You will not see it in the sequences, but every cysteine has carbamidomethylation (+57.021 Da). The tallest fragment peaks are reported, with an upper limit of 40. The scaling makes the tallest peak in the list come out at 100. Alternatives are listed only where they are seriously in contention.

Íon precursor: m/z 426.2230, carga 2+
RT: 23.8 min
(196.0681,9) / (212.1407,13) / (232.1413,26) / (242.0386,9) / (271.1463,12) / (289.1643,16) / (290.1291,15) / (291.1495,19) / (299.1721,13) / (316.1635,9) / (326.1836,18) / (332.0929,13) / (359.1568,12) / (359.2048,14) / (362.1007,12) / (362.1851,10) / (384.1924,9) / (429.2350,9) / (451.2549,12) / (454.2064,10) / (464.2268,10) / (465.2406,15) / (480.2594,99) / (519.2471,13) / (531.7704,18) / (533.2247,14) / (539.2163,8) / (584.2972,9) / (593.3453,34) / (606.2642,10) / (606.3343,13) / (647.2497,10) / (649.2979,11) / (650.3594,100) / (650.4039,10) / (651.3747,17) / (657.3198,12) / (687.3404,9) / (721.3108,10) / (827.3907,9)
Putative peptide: GGSGIFTGR
Certainty: almost certain
PTMs: none
Elemental formula: C36H58N12O12
Calculated mass: 850.4297 Da
Intensity explained: 41%
Cleavages seen: 5 of 8
From protein: TonB-dependent transporter Oar-like beta-barrel domain-containing protein (Fjoh_3841, A5FD66)
Position in protein: 663-671
Species: Flavobacterium johnsoniae
Stretches of unproven order: G1-S3, G8-R9
Fragment annotation: 232.14 y2 | 316.16 y3-NH3 | 480.26 y4 | 519.25 b6 | 593.35 y5 | 650.36 y6

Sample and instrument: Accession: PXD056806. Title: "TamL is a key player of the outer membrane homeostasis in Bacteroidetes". Species of origin: Flavobacterium johnsoniae. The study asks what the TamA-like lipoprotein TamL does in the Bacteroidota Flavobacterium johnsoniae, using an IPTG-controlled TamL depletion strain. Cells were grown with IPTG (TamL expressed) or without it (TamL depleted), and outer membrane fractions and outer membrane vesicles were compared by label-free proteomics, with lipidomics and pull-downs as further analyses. Sample details: medium: CYE medium. Cleaved with trypsin. MS used: timsTOF Pro.